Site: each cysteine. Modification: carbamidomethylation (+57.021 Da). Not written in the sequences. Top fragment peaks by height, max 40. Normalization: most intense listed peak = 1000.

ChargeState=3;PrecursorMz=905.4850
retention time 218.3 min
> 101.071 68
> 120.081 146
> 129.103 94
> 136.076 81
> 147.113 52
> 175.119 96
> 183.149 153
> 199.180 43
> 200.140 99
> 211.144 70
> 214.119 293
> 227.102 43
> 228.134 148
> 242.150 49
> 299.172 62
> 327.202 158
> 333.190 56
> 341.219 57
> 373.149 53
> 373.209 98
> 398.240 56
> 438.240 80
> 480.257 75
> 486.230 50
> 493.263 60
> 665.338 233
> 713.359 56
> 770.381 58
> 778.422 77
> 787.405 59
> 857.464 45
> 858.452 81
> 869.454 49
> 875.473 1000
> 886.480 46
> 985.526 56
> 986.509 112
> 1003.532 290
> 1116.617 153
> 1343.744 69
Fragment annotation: y1+ at 175.12; y3+ at 333.19; y4+ at 480.26; y6+ at 665.34; y7+ at 778.42; y8+ at 875.47; y8++ at 438.24; y9+ at 1003.53; y10+ at 1116.62; y12+ at 1343.74; b2+ at 214.12; b3+ at 327.20; b4+ at 398.24; b7+ at 787.41; b8+ at 886.48; y8-H2O+ at 857.46; y8-NH3+ at 858.45; y9-H2O+ at 985.53; y9-NH3+ at 986.51; y9-H2O++ at 493.26; b7-NH3+ at 770.38; b8-NH3+ at 869.45; int(PI-CO) at 183.15; int(NL-CO) at 200.14; int(PI) at 211.14; int(NL) at 228.13; int(LQ) at 242.15; int(NLA) at 299.17; int(INL) at 341.22; int(GSNN) at 373.15; imm. Q at 101.07; imm. F at 120.08
Rank 1: VNLAQNFVGSNNINLLQPIGQFGTR 99%
Modified residues: none | Elemental formula: C120H192N36O36 | Error: +1.2 ppm | Order not shown by the fragments: V1-N2, Q5-F7, G9-I13, N14-L15, G20-Q21, G23-T24

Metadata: Origin (species): Homo sapiens. Sample conditions: material: peripheral blood mononuclear cells; treatment: untreated control; extract: nuclear proteins; method: Q Exactive LC-MS/MS. These are HCD spectra.